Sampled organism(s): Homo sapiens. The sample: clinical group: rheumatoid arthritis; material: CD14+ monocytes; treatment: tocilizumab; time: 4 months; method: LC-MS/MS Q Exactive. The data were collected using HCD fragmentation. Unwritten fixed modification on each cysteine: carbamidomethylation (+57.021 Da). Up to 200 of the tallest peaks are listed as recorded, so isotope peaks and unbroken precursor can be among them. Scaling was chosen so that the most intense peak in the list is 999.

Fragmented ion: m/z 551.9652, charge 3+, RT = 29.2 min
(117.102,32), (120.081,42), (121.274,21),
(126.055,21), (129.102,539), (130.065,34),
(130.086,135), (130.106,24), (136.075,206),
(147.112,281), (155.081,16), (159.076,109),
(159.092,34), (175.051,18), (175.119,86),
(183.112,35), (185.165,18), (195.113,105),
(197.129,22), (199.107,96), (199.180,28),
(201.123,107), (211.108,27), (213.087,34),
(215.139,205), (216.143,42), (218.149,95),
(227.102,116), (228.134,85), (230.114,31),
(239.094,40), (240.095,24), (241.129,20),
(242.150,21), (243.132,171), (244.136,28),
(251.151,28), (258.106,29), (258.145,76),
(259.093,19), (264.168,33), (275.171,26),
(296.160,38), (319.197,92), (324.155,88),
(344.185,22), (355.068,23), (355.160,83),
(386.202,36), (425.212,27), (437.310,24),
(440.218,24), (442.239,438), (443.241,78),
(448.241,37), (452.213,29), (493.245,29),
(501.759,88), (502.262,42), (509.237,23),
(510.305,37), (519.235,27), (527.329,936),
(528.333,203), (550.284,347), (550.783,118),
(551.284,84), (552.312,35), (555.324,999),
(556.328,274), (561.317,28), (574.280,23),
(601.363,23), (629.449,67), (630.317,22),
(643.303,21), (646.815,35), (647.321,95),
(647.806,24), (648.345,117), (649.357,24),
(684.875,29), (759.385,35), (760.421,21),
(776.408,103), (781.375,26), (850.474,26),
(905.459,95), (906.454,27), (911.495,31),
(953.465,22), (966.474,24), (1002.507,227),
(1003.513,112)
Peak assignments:
m/z 147.112: y1
m/z 218.149: y2
m/z 319.197: y3
m/z 448.241: y4
m/z 561.317: y5
m/z 776.408: y7
m/z 905.459: y8
m/z 1002.507: y9
m/z 501.759: y9^2+
m/z 550.284: y10^2+
m/z 684.875: y13^2+
m/z 442.239: b4
m/z 555.324: b5
m/z 129.102: y1-18
m/z 130.086: y1-17
m/z 201.123: y2-17
m/z 759.385: y7-17
m/z 493.245: y9-17^2+
m/z 425.212: b4-17
m/z 527.329: a5
m/z 195.113: int. PP
m/z 199.107: int. PE-28
m/z 215.139: int. LE-28
m/z 227.102: int. PE
m/z 230.114: int. EQ-28
m/z 240.095: int. EQ-18
m/z 243.132: int. LE
m/z 258.106: int. EQ
m/z 324.155: int. PPE
m/z 355.160: int. PEQ
m/z 452.213: int. PPEQ
m/z 130.106: y1-18 M+1
m/z 216.143: int. LE-28 M+1
m/z 244.136: int. LE M+1
m/z 443.241: b4 M+1
m/z 502.262: y9^2+ M+1
m/z 528.333: a5 M+1
m/z 550.783: y10^2+ M+1
m/z 551.284: y10^2+ M+2
m/z 556.328: b5 M+1
m/z 1003.513: y9 M+1
Sequence: REVGIPPEQSLETAK
Estimated confidence: 0.99
Mods: none
Precursor neutral mass: 1652.874 Da